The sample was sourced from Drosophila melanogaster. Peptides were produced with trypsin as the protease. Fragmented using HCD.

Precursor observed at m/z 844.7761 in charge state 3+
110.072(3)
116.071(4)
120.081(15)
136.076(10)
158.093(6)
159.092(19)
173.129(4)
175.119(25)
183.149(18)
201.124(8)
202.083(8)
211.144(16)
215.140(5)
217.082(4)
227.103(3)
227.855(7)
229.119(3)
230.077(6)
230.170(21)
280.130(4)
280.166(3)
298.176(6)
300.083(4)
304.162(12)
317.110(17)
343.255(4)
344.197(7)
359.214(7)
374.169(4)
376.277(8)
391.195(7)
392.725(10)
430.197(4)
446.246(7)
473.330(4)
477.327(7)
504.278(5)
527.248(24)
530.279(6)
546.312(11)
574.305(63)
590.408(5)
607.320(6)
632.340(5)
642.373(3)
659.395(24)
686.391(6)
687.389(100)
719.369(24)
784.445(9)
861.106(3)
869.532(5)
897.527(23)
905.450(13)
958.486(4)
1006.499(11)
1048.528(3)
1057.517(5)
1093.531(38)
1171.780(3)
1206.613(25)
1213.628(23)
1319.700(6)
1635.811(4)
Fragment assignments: 158.093 = y1-NH3, 159.092 = imm. W, 173.129 = int IS-CO, 175.119 = y1, 183.149 = int LP-CO, 201.124 = int IS, 202.083 = int SN, 211.144 = int LP, 217.082 = int SE, 229.119 = int DI, 230.077 = int ND, 230.170 = intact tag, 280.166 = int PIS-H2O, 298.176 = int PIS, 304.162 = y2, 317.110 = int SND, 374.169 = y3-NH3, 391.195 = y3, 430.197 = int ISND, 446.246 = b2, 504.278 = y4, 527.248 = int PISND, 546.312 = a3, 574.305 = b3, 632.340 = y5, 659.395 = a4, 687.389 = b4, 719.369 = y6, 784.445 = b5, 869.532 = a6, 897.527 = b6, 905.450 = y7, 1006.499 = y8, 1093.531 = y9, 1206.613 = y10, 1213.628 = b9, 1319.700 = y11, 1635.811 = y14
Suggested sequence: [TMT6plex]-DTQLPISNDILSTWSQLSER [99%]
Mods: a TMT 6/10/11-plex tag on the N-terminus
Calculated monoisotopic mass: 2531.3070 Da
Share of listed intensity explained: 81%
Backbone bonds with an ion: 16 of 19
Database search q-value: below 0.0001
Precursor neutral mass: 2531.306 Da
Order not shown by the fragments: D1-T2, S7-D9